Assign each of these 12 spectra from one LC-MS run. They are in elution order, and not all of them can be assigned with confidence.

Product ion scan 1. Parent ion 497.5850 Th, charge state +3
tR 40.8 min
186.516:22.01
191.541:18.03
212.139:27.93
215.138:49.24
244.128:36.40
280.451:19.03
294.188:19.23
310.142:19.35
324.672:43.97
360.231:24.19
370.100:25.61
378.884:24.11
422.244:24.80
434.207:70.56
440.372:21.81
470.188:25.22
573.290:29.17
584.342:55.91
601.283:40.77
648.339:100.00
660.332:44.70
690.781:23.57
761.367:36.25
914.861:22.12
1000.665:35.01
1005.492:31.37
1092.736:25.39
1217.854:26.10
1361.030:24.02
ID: IEDKDIEPEM[Oxidation]KK (prob. 90%)
Modified residues: oxidation on M10
Species: Chlorobaculum tepidum
Neutral mass: 1489.733 Da
Marked peaks: a2 at 215.138 | y5^2+ at 324.672 | y3 at 422.244 | a5 at 573.290 | y5-CH4SO at 584.342 | b5 at 601.283 | y5 at 648.339 | y8 at 1005.492

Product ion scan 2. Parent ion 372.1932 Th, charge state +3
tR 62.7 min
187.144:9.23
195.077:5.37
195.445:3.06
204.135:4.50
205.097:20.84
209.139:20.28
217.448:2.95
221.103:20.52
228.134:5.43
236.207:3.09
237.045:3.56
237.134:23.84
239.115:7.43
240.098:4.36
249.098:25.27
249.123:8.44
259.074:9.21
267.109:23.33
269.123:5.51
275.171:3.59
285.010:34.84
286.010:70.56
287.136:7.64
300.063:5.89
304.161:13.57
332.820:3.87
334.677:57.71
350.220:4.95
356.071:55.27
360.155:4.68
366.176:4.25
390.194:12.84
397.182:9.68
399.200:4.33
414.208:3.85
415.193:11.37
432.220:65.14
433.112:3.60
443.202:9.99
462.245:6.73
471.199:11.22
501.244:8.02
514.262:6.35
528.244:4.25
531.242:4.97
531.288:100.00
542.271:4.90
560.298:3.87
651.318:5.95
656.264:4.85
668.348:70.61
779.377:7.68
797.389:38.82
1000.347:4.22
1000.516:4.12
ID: IGFEHVQER (prob. 99%)
Modified residues: none
Species: Chlorobaculum tepidum
Neutral mass: 1113.558 Da
Marked peaks: int. GF at 205.097 | int. HV-CO at 209.139 | int. VQ at 228.134 | int. HV at 237.134 | int. EH-CO at 239.115 | int. EH-H2O at 249.098 | int. EH at 267.109 | y2-NH3 at 287.136 | y2 at 304.161 | y5^2+ at 334.677 | int. EHV at 366.176 | y6-H2O^2+ at 390.194 | y6^2+ at 399.200 | y3-H2O at 414.208 | y3-NH3 at 415.193 | y3 at 432.220 | int. GFEH at 471.199 | y8^2+ at 501.244 | y4-NH3 at 514.262 | y4 at 531.288 | y5-NH3 at 651.318 | y5 at 668.348 | y6-H2O at 779.377 | y6 at 797.389

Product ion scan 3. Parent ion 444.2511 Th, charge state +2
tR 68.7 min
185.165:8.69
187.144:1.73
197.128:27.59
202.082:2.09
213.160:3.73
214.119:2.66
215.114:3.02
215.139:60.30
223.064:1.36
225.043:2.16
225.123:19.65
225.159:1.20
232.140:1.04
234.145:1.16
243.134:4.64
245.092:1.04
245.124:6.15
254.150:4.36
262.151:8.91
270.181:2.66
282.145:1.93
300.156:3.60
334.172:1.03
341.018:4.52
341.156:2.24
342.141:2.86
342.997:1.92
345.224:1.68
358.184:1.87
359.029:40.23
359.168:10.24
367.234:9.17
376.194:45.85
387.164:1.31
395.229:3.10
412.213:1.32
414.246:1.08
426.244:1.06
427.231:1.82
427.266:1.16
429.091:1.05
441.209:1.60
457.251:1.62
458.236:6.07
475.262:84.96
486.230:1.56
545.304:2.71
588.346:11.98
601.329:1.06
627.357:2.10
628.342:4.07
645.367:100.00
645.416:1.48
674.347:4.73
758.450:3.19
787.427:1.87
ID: ELGLVNSR (prob. 99%)
Modified residues: none
Species: Chlorobaculum tepidum
Neutral mass: 886.488 Da
Marked peaks: int. LV-CO at 185.165 | int. NS at 202.082 | int. LV at 213.160 | int. VN at 214.119 | a2 at 215.139 | b2-H2O at 225.123 | b2 at 243.134 | y2-NH3 at 245.124 | y2 at 262.151 | int. GLV at 270.181 | b3-H2O at 282.145 | b3 at 300.156 | y3-H2O at 358.184 | y3-NH3 at 359.168 | y3 at 376.194 | b4-H2O at 395.229 | y4-H2O at 457.251 | y4-NH3 at 458.236 | y4 at 475.262 | y5 at 588.346 | y6-H2O at 627.357 | y6-NH3 at 628.342 | y6 at 645.367 | y7 at 758.450

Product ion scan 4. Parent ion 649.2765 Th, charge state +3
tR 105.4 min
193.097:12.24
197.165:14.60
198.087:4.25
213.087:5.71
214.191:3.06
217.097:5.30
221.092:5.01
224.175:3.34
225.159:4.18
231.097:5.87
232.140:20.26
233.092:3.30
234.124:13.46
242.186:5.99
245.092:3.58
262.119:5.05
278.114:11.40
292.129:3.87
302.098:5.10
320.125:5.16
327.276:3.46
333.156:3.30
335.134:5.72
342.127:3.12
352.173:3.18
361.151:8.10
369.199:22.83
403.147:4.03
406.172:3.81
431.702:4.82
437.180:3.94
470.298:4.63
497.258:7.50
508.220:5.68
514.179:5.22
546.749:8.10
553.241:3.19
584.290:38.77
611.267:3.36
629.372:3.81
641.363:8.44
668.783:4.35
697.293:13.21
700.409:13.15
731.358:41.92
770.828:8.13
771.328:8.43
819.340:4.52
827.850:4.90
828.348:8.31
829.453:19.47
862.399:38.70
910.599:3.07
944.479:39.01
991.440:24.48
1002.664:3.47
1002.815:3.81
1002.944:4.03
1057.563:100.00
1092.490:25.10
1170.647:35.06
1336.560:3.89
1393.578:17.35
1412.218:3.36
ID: AGYNFGDETEMFSQHGR (prob. 99%)
Modified residues: none
Species: Chlorobaculum tepidum
Neutral mass: 1944.808 Da
Marked peaks: int. GY-CO at 193.097 | int. ET-H2O at 213.087 | int. GY at 221.092 | int. ET at 231.097 | y2 at 232.140 | int. NF-CO at 234.124 | int. NF at 262.119 | int. YN at 278.114 | b3 at 292.129 | int. GDE at 302.098 | int. FGD at 320.125 | int. GYN at 335.134 | y3-NH3 at 352.173 | y3 at 369.199 | int. GDET at 403.147 | b4 at 406.172 | y7^2+ at 431.702 | y4 at 497.258 | y9^2+ at 546.749 | b5 at 553.241 | y5 at 584.290 | y10^2+ at 611.267 | y11^2+ at 668.783 | y12^2+ at 697.293 | y6 at 731.358 | y13^2+ at 770.828 | y13^2+ isotope at 771.328 | y14-NH3^2+ at 819.340 | y14^2+ at 827.850 | y14^2+ isotope at 828.348 | y7 at 862.399 | y8 at 991.440 | y9 at 1092.490 | y11 at 1336.560 | y12 at 1393.578
Probably co-isolated: KILDEANNIIR (2+, m/z 649.88): b2 at 242.186 | b4 at 470.298 | y5 at 629.372 | y6 at 700.409 | y7 at 829.453 | y8 at 944.479 | y9 at 1057.563 | y10 at 1170.647

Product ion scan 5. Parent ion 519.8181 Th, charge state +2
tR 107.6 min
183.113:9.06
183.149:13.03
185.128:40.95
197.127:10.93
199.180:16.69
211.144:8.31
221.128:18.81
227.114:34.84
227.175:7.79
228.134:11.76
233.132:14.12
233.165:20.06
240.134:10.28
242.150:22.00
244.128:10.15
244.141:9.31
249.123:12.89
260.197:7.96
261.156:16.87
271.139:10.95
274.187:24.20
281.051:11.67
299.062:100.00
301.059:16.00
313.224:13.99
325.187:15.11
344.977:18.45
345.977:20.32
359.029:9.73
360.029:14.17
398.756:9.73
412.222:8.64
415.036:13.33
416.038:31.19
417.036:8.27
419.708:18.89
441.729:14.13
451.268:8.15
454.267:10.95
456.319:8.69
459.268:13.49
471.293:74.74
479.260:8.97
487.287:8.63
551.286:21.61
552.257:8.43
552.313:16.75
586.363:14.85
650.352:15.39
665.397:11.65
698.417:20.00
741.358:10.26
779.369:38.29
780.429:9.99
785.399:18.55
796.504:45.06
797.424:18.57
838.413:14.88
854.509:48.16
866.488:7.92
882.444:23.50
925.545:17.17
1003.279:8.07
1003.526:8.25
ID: LAGVNLPLNK (prob. 99%)
Modified residues: none
Species: Chlorobaculum tepidum
Neutral mass: 1037.622 Da
Marked peaks: b2 at 185.128 | int. AGV at 228.134 | b3 at 242.150 | y2-NH3 at 244.128 | y2 at 261.156 | int. GVN at 271.139 | int. NLP at 325.187 | y4-NH3 at 454.267 | y4 at 471.293 | b7 at 665.397 | y6 at 698.417 | y8 at 854.509 | y9 at 925.545

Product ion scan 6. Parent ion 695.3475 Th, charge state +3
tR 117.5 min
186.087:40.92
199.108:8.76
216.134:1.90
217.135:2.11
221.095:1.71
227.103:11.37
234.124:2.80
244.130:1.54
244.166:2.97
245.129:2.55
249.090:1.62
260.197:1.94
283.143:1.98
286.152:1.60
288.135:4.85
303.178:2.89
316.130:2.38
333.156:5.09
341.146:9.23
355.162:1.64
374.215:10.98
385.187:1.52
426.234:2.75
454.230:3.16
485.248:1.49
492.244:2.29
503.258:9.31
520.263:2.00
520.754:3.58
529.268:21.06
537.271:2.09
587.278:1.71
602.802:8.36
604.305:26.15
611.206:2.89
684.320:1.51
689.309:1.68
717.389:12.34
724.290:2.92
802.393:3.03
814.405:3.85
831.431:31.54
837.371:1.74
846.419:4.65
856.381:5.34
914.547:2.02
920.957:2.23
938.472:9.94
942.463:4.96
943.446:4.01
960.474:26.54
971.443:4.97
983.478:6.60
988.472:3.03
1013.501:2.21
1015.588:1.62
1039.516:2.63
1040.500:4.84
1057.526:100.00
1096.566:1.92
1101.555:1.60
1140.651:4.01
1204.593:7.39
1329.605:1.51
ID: SGVSKDDLWIHDENDLIK (prob. 90%)
Modified residues: none
Species: Chlorobaculum tepidum
Neutral mass: 2083.021 Da
Marked peaks: a3 at 216.134 | b3 at 244.130 | y2 at 260.197 | y8^2+ at 492.244 | b7 at 689.309 | b8 at 802.393 | y7 at 846.419 | b15^2+ at 856.381 | y15^2+ at 920.957 | a9 at 960.474 | b9-NH3 at 971.443 | y8 at 983.478 | b9 at 988.472 | y9 at 1096.566 | b10 at 1101.555

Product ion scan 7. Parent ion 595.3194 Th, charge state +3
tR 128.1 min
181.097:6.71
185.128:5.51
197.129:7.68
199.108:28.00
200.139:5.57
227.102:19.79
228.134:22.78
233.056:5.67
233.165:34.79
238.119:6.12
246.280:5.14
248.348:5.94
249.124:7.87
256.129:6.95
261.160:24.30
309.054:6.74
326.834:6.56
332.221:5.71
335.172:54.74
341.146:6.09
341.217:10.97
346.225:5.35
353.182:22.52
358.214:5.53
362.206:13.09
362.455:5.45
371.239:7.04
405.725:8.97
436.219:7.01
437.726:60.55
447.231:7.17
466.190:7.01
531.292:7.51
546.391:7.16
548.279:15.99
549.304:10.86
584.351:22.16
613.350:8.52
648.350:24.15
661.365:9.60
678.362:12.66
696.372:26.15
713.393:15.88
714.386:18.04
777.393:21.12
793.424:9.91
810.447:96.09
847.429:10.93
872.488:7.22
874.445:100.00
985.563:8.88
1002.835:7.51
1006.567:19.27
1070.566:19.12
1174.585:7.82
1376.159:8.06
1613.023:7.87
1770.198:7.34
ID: LFTPGPTPVPENVM[Oxidation]LR (prob. 90%)
Modified residues: oxidation on M14
Species: Chlorobaculum tepidum
Neutral mass: 1782.936 Da
Marked peaks: a2 at 233.165 | int. TPG-H2O at 238.119 | int. TPG at 256.129 | b2 at 261.160 | int. PEN at 341.146 | int. TPGP at 353.182 | b3 at 362.206 | y3-CH4SO at 371.239 | y7-CH4SO^2+ at 405.725 | y7^2+ at 437.726 | int. PGPTPV at 549.304 | y5-CH4SO at 584.351 | y5 at 648.350 | b7-H2O at 696.372 | y6-CH4SO at 713.393 | b7 at 714.386 | y6 at 777.393 | b8-H2O at 793.424 | y7-CH4SO at 810.447 | y7 at 874.445 | y9-CH4SO at 1006.567 | y9 at 1070.566
Probably co-isolated: GAVIINQGAIDALTSGQR (3+, m/z 595.33): b3 at 228.134 | b4 at 341.217 | y4 at 447.231 | y5 at 548.279 | y6 at 661.365 | y8 at 847.429

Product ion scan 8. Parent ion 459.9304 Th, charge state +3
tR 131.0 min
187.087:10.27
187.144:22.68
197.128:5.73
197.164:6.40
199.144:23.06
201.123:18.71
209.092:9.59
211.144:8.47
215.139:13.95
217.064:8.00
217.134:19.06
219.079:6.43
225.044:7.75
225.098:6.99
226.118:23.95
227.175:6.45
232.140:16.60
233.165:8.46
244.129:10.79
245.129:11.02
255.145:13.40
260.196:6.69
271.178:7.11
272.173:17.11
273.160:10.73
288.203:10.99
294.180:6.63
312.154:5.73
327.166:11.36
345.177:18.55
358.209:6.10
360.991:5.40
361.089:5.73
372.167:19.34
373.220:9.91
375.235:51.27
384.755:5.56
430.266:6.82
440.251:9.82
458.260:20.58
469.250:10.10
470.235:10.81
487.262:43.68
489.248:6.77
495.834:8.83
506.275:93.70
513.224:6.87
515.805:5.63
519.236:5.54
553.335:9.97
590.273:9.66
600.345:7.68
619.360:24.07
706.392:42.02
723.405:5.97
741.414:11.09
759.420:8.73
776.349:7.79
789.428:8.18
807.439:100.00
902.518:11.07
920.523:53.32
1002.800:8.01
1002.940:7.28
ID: ITDKLTSLMSLR (prob. 99%)
Modified residues: none
Species: Chlorobaculum tepidum
Neutral mass: 1376.769 Da
Marked peaks: a2 at 187.144 | b2-H2O at 197.128 | int. SL at 201.123 | b2 at 215.139 | int. MS at 219.079 | int. DK at 244.129 | y4-NH3^2+ at 245.129 | y2-NH3 at 271.178 | y2 at 288.203 | b3-H2O at 312.154 | int. TDK-H2O at 327.166 | int. TDK at 345.177 | y3-NH3 at 358.209 | y3 at 375.235 | a4 at 430.266 | b4-H2O at 440.251 | b4 at 458.260 | y4-NH3 at 489.248 | y4 at 506.275 | y9-H2O^2+ at 515.805 | b5-H2O at 553.335 | y5 at 619.360 | y6 at 706.392 | b7-H2O at 741.414 | b7 at 759.420 | y7-H2O at 789.428 | y7 at 807.439 | y8-H2O at 902.518 | y8 at 920.523
Probably co-isolated: FSHFAWLNTPR (3+, m/z 459.23): y2 at 272.173 | b3 at 372.167 | y3 at 373.220 | y4 at 487.262 | b4 at 519.236 | b5 at 590.273 | y5 at 600.345 | b6 at 776.349

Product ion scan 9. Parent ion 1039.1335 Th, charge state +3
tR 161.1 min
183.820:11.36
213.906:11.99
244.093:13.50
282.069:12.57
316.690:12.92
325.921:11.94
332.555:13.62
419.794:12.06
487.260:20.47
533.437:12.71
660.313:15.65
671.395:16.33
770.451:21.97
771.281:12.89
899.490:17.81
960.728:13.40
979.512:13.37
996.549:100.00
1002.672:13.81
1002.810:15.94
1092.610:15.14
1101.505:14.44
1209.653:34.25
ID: DGEDYVM[Oxidation]MDTETFDQINVPEVAIGPASR (prob. 30%); else DGEDYVMM[Oxidation]DTETFDQINVPEVAIGPASR (prob. 30%)
Neutral mass: 3114.379 Da
Marked peaks, taking the likeliest candidate: int. DQ at 244.093 | y5 at 487.260 | y8 at 770.451 | y9 at 899.490 | y10-NH3 at 979.512 | y10 at 996.549 | y12 at 1209.653

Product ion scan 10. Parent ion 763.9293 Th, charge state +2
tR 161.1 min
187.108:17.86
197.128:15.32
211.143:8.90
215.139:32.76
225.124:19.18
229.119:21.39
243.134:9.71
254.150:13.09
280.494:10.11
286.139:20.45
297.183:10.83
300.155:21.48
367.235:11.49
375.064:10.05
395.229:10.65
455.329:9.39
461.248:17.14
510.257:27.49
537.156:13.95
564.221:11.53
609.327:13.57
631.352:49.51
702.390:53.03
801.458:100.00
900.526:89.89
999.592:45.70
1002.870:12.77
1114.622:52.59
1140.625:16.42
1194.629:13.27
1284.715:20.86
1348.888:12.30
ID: ELGLDVVVAGLANTR (prob. 99%)
Modified residues: none
Species: Chlorobaculum tepidum
Neutral mass: 1525.844 Da
Marked peaks: a2 at 215.139 | b2-H2O at 225.124 | int. LD at 229.119 | b2 at 243.134 | int. GLD at 286.139 | b3 at 300.155 | b4-H2O at 395.229 | y4 at 461.248 | b5-H2O at 510.257 | b6-H2O at 609.327 | y6 at 631.352 | y7 at 702.390 | y8 at 801.458 | y9 at 900.526 | y10 at 999.592 | y11 at 1114.622

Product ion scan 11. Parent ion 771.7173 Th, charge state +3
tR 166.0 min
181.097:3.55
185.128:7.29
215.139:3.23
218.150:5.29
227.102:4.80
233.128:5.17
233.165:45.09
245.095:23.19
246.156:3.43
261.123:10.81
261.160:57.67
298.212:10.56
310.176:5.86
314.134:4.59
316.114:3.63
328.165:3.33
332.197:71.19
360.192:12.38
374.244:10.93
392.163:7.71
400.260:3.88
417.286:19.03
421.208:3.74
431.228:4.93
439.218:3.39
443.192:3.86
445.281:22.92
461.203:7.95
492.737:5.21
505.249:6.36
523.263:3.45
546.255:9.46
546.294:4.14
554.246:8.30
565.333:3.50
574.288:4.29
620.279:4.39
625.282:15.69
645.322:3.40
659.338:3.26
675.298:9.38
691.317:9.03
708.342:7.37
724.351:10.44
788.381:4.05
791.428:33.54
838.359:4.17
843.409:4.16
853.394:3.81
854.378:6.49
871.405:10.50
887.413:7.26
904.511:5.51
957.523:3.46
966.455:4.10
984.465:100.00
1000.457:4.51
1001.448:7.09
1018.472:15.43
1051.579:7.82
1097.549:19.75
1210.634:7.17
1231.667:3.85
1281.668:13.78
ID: QTGHVNAYFPM[Oxidation]FIPESFIAK (prob. 90%)
Modified residues: oxidation on M11
Species: Chlorobaculum tepidum
Neutral mass: 2312.130 Da
Marked peaks: y2 at 218.150 | b5-H2O at 505.249 | b5 at 523.263 | y5 at 565.333 | b6-NH3 at 620.279 | b7-NH3 at 691.317 | b7 at 708.342 | y7 at 791.428 | a8 at 843.409 | b8-H2O at 853.394 | b8-NH3 at 854.378 | b8 at 871.405 | y8 at 904.511 | b9-H2O at 1000.457 | b9-NH3 at 1001.448 | b9 at 1018.472 | y9 at 1051.579 | y11-CH4SO at 1231.667
Probably co-isolated: FLAIIPYVADEYK (2+, m/z 771.42): b2 at 261.160 | y2 at 310.176 | b3 at 332.197 | y3 at 439.218 | b4 at 445.281 | y4 at 554.246 | y5 at 625.282 | y6 at 724.351 | y7 at 887.413 | y8 at 984.465 | y9 at 1097.549 | y10 at 1210.634 | y11 at 1281.668

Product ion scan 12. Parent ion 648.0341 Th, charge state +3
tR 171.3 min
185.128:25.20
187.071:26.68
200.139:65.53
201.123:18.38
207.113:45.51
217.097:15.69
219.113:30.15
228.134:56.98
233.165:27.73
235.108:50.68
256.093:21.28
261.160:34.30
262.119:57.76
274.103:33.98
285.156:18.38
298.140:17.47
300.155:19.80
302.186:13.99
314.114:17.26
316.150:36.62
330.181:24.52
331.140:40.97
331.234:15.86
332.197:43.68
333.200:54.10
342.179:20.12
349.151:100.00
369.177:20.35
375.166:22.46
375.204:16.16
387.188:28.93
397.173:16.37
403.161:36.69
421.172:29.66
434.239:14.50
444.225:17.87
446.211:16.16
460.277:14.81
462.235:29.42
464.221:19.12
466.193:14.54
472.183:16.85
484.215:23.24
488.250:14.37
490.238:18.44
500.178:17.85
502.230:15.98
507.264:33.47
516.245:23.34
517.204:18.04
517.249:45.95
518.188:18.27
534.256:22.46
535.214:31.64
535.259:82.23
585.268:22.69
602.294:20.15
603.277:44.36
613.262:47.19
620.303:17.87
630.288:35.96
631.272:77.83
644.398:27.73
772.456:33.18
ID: VNQIGTLTETLQAIELAK (prob. 90%)
Modified residues: none
Species: Chlorobaculum tepidum
Neutral mass: 1941.080 Da
Marked peaks: y2-H2O at 200.139 | y2-NH3 at 201.123 | y3 at 331.234 | b3 at 342.179 | y4 at 460.277 | y6 at 644.398 | y7 at 772.456

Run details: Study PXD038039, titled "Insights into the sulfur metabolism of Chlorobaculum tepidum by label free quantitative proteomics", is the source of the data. The biological source of the sample is Chlorobaculum tepidum TLS. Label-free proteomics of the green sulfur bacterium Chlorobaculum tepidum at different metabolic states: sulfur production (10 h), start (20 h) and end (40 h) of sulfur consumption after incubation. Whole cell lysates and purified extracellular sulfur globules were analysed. The protease here was trypsin. How were the ions fragmented? By HCD.